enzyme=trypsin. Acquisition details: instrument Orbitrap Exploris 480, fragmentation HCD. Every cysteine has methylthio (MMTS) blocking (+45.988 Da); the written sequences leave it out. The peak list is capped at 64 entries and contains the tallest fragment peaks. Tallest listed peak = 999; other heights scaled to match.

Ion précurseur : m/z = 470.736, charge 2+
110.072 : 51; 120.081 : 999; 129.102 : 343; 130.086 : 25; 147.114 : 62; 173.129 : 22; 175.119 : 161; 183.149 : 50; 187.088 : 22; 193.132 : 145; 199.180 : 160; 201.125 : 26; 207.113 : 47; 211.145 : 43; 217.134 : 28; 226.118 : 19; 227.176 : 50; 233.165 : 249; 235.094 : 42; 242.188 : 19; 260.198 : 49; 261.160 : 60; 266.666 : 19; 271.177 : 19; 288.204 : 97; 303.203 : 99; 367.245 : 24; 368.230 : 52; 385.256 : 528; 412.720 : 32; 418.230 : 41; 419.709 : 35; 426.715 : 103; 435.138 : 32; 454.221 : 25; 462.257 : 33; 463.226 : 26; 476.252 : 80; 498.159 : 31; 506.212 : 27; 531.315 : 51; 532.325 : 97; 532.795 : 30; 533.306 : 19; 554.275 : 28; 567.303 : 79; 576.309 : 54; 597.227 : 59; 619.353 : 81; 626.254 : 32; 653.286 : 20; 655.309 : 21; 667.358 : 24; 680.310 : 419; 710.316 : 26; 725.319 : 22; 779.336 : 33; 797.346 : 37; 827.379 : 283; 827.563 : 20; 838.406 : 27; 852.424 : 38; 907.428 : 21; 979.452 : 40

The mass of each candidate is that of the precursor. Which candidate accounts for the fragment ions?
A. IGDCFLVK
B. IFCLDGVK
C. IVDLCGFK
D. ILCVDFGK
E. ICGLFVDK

B - IFCLDGVK. Count of matched b and y ions: 3 for A, 7 for B, 2 for C, 3 for D and 2 for E.

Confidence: high, 99%
Explained peaks: {"y1": 147.11, "y3": 303.20, "y4": 418.23, "y5": 531.32, "y6": 680.31, "y7": 827.38, "b2": 261.16, "y1-H2O": 129.10, "y1-NH3": 130.09, "a2": 233.17, "int. CLDG": 435.14, "immonium F": 120.08}